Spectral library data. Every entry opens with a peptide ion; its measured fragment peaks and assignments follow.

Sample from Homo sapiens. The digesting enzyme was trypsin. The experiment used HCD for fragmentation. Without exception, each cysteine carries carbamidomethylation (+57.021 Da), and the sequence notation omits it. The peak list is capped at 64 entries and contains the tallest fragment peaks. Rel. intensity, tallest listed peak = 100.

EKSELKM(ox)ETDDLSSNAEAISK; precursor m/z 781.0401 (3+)
101.071 5
102.055 6 a1+
129.102 100 y1-H2O+
130.086 9 y1-NH3+
136.075 7
147.112 19 y1+
175.119 8
187.107 5
201.087 4 internal AE
201.123 6 y4-NH3++
216.134 7 y2-H2O+
217.082 8 internal SE
218.149 9
222.123 9
230.113 5
234.144 41 y2+
240.134 52 b2-H2O+
244.092 5
244.165 6
258.144 11 b2+
329.181 6
345.176 5 b3+
347.228 12 y3+
418.265 16 y4+
456.208 5 b4-H2O+
547.307 11 y5+
560.231 4
569.292 9 b5-H2O+
587.304 4 b5+
595.270 8 b10-H2O++
602.312 4
602.829 5
604.278 5 b10++
618.344 16 y6+
620.785 4
629.791 5
643.780 5
644.840 4
652.786 20 b11-H2O++
661.791 20 b11++
686.332 4
695.331 7 y19+++
704.336 6
709.326 7 b12-H2O++
713.315 4
718.333 6 b12++
718.833 6 b12++ 13C
731.323 15
732.386 17 y7+
761.848 4 b13++
762.342 4
769.032 4
775.034 10 precursor-H2O+++
819.418 37 y8+
878.407 4
906.451 69 y9+
998.440 4
998.965 4 y18++
1010.487 5 y19-CH4SO++
1019.535 13 y10+
1033.482 4 y19-H2O++
1042.486 17 y19++
1134.560 7 y11+
1249.586 7 y12+
Estimated confidence: secure, 99%

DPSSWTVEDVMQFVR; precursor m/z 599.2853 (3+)
120.081 4 Imm-F
130.065 6
159.092 3 Imm-W
173.129 3 internal TV-CO
175.119 24 y1+
185.092 5 a2+
187.108 8 internal DV-CO
201.124 4 internal TV
203.121 3
213.087 4 b2+
215.102 3 internal DV
227.067 9 internal ED-H2O
229.119 3 internal VE
245.078 11 internal ED
254.114 3
257.161 3 y2-NH3+
260.107 9 internal MQ
266.156 5
272.125 2 a3+
274.188 12 y2+
282.109 3 b3-H2O+
300.118 4 b3+
326.136 2 internal VED-H2O
332.168 3 y5-NH3++
340.681 9 y5++
344.145 7 internal VED
351.132 4
369.142 8 b4-H2O+
378.172 2
387.149 5 b4+
404.228 3 y3-NH3+
407.175 3 internal MQF
421.256 43 y3+
430.208 3
440.196 3
445.196 3 internal TVED
458.204 3 internal PSSW
527.220 5
531.305 6 y4-H2O+
532.290 12 y4-NH3+
541.242 6
545.233 7 a5+
549.315 76 y4+
555.219 11 b5-H2O+
573.233 8 b5+
631.267 3
638.256 3
656.268 24 b6-H2O+
663.326 5 y5-NH3+
674.279 26 b6+
680.356 100 y5+
737.323 5
755.337 22 b7-H2O+
773.347 19 b7+
779.424 16 y6+
884.376 3 b8-H2O+
894.452 31 y7+
902.390 9 b8+
999.407 6 b9-H2O+
1005.481 4 y8-H2O+
1017.418 24 b9+
1023.494 22 y8+
1098.473 4 b10-H2O+
1116.488 8 b10+
Estimated confidence: secure, 99%

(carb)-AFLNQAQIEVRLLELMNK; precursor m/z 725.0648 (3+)
191.118 16
219.113 15
226.082 7
226.119 12
228.134 4 internal LN
233.165 21
243.109 14 internal NQ
244.131 7 y2-NH3+
261.157 33 y2+
262.118 85 b2+
375.204 25 b3+
392.194 19 y3+
442.204 4 internal NQAQ
505.283 24 y4+
558.335 9 y9++
574.300 4
622.859 12 y10++
634.321 10 y5+
648.358 4 b11-H2O++
679.398 13 y11++
704.403 8
734.918 9 y12-NH3++
740.427 4
743.428 27 y12++
761.429 7 b13-H2O++
778.945 60 y13++
833.964 4 y14-H2O++
834.465 20 y14-NH3++
842.978 25 y14++
843.475 37 y7-NH3+
878.922 4
882.478 10 b15-H2O++
891.485 27 b15++
891.975 23
899.996 100 y15++
905.978 9
948.035 7 y16-NH3++
948.534 15 y16-NH3++ 13C
949.010 4
956.537 32 y16++
962.022 4
1016.594 7 y8+
1030.064 9 y17++
1052.603 12
1115.656 10 y9+
1165.683 15
1227.689 8 y10-NH3+
1244.687 15 y10+
1245.705 8
1294.706 14
1340.752 4 y11-NH3+
1341.766 7
1357.780 17 y11+
1390.760 4
1407.795 16
1410.776 4
1425.782 4
1468.828 4 y12-NH3+
1485.856 7 y12+
1486.861 10 y12+ 13C
1521.820 4
1538.849 14 y13-H2O+
1556.870 9 y13+
1652.906 8
Estimated confidence: secure, 99%

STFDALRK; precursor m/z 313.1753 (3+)
115.087 2
116.071 36
120.081 78 Imm-F
129.103 2 y1-H2O+
130.087 3 y1-NH3+
143.082 24
146.097 2
147.113 5 y1+
158.096 2
159.077 3
161.092 21 a2+
175.120 4
176.107 2
177.102 3
186.092 5
189.087 12 b2+
191.118 3
196.966 8
203.118 7
213.993 5
214.977 5
217.097 11
221.129 40 internal TF-CO
228.008 2
231.113 16 internal TF-H2O
235.108 14 internal FD-CO
244.171 18 y4++
249.124 4 internal TF
253.166 3
256.004 26
259.109 2
263.103 17 internal FD
265.999 17
274.014 8
282.978 2
284.009 97
286.188 4 y2-NH3+
287.492 4
288.203 6
301.685 15 y5++
303.214 8 y2+
307.171 3 precursor-H2O+++
334.141 3 internal FDA
341.229 3 internal ALR
359.240 19
364.152 2 internal TFD
366.213 4 y6-H2O++
374.134 4
375.219 36 y6++
399.271 3 y3-NH3+
416.298 20 y3+
416.737 2 y7-H2O++
425.743 7 y7++
430.736 6
456.256 5 internal DALR
470.311 4 y4-NH3+
474.268 26
487.336 61 y4+
584.352 6 y5-H2O+
585.343 7
602.363 100 y5+
612.348 2
621.335 3
749.430 5 y6+
Estimated confidence: secure, 99%